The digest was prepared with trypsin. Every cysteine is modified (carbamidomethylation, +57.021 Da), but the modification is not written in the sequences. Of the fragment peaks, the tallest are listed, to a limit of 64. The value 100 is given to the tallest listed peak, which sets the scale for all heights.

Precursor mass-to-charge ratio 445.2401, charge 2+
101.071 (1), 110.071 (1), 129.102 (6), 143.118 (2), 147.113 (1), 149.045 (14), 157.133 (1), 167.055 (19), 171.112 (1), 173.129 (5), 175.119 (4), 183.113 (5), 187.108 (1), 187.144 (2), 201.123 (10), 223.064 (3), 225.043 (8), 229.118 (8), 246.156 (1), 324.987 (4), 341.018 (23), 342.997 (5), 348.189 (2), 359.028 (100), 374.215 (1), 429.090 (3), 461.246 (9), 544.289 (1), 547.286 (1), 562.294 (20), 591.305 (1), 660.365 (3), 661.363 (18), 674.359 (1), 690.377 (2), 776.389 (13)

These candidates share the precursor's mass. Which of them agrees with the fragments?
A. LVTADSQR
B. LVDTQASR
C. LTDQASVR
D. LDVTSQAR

D fits best. Compare the matched b and y ions: 2 for A, 4 for B, 2 for C and 8 for D.

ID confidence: 99%
Peak labels: imm(Q) (101.07); y(1) (175.12); a(2) (201.12); b(2) (229.12); y(2) (246.16); y(3) (374.22); y(4) (461.25); y(5)-H2O (544.29); y(5) (562.29); y(6) (661.36); y(7) (776.39)